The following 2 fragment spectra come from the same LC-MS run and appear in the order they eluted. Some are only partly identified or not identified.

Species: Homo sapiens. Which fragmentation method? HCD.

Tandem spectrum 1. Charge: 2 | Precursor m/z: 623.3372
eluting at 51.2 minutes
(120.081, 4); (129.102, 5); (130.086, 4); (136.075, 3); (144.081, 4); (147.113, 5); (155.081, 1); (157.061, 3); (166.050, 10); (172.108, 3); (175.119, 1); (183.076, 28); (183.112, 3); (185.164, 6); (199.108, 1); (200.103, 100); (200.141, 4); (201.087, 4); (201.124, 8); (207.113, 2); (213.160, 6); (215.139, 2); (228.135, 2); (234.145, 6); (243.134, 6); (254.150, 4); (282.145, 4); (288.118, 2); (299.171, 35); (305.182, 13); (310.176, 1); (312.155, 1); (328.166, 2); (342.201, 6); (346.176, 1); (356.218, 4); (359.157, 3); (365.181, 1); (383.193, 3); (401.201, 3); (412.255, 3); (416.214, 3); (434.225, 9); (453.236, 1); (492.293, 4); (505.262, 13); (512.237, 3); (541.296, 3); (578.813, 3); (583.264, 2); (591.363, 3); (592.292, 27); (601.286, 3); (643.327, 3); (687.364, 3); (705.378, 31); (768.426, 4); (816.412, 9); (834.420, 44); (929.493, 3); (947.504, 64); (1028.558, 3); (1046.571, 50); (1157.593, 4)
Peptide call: AQVLELSAEASK, probability 99%
Molecular formula: C53H92N14O20
Calculated mass: 1244.6612 Da
Error: -1.1 ppm
Bonds covered: 10 of 11
Taxon: Homo sapiens
Neutral mass: 1244.660 Da
Residues whose order the peaks leave open: A1-Q2
Fragment annotation: [(129.102, "y1-H2O"), (130.086, "y1-NH3"), (147.113, "y1"), (172.108, "a2"), (183.076, "b2-NH3"), (183.112, "int. LS-H2O"), (185.164, "int. VL-CO"), (200.103, "b2"), (200.141, "int. QV-CO"), (201.087, "int. AE"), (201.124, "int. LS"), (213.160, "int. VL"), (215.139, "int. LE-CO"), (228.135, "int. QV"), (234.145, "y2"), (243.134, "int. LE"), (282.145, "b3-NH3"), (288.118, "int. SAE"), (299.171, "b3"), (305.182, "y3"), (342.201, "int. VLE"), (356.218, "int. LEL"), (359.157, "int. SAEA"), (401.201, "int. ELSA"), (412.255, "b4"), (416.214, "y4-H2O"), (434.225, "y4"), (505.262, "y5"), (541.296, "b5"), (578.813, "y11-H2O++"), (592.292, "y6"), (687.364, "y7-H2O"), (705.378, "y7"), (816.412, "y8-H2O"), (834.420, "y8"), (929.493, "y9-H2O"), (947.504, "y9"), (1028.558, "y10-H2O"), (1046.571, "y10")]

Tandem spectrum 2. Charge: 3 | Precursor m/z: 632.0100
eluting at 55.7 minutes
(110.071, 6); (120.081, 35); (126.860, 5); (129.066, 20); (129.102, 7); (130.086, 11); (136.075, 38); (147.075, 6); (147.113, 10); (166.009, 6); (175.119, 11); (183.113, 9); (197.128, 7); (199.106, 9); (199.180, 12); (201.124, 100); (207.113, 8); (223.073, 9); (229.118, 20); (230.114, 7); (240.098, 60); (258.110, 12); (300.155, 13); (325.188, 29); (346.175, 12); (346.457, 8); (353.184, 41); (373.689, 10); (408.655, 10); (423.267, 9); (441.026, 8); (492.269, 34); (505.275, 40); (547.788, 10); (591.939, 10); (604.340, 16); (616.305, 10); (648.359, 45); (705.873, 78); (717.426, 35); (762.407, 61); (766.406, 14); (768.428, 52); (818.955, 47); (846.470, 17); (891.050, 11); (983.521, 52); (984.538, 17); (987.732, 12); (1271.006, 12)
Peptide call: Q[Deamidated]QLLDALQHELVTTQR, probability 50%; or QQ[Deamidated]LLDALQHELVTTQR, probability 25%; or QQLLDALQHELVTTQR as its M+1 isotope, probability 10%
Taxon: Homo sapiens
Neutral mass: 1893.008 Da
Fragment annotation (top candidate): [(110.071, "imm H"), (175.119, "y1"), (183.113, "int. VT-H2O"), (201.124, "int. VT"), (229.118, "int. LD"), (230.114, "a2"), (240.098, "b2-H2O"), (258.110, "b2"), (300.155, "int. LDA"), (353.184, "b3-H2O"), (492.269, "y8++"), (505.275, "y4"), (547.788, "y9-NH3++"), (604.340, "y5"), (648.359, "y11++"), (705.873, "y12++"), (717.426, "y6"), (762.407, "y13++"), (766.406, "b7-NH3"), (818.955, "y14++"), (846.470, "y7"), (983.521, "y8")]